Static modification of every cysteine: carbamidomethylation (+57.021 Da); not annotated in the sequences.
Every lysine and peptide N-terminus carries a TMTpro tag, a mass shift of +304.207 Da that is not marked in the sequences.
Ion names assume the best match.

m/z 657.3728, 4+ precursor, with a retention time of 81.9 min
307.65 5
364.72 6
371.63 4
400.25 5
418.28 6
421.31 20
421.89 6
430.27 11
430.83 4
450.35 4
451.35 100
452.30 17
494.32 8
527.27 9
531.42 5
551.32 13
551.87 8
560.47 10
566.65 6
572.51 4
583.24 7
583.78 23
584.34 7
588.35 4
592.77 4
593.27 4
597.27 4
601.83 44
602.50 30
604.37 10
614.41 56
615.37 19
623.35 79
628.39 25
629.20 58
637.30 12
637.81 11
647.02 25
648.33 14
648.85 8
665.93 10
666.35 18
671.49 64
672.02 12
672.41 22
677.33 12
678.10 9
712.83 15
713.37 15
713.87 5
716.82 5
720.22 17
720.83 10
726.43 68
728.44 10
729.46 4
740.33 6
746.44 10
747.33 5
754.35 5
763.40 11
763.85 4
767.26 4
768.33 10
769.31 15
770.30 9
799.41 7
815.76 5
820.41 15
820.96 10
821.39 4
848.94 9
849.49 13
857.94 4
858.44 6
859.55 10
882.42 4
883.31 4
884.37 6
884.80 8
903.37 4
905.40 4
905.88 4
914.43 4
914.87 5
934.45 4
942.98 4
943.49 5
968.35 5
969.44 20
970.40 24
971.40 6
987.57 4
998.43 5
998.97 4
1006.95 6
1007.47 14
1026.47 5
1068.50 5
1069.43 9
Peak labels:
ion	m/z
y1	451.35
y2	614.41
y3	671.49
y5	799.41
y10^2	677.33
y11^2	712.83
y12^2	763.40
y13^2	820.41
y14^2	884.80
b1	418.28
b2	531.42
b3	588.35
b5	746.44
b6	859.55
b7	987.57
b10^2	637.30
b18^2	1007.47
b5-18	728.44
a3	560.47
y1 13C	452.30
y2 13C	615.37
b5-18 13C	729.46
b5 13C	747.33
Rank 1: LIGASLQNTANPTELGAGYK (0.99)
Precursor mass error: -0.1 ppm
Intensity explained: 32%
Backbone bonds with an ion: 13 of 19
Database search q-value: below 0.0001

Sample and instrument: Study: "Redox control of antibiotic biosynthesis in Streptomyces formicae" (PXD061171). The sample comes from Streptomyces formicae. Peptides were produced with trypsin as the protease. Which instrument and fragmentation? Orbitrap Eclipse and CID. Fragment masses are of low resolution, good to about 0.5 m/z.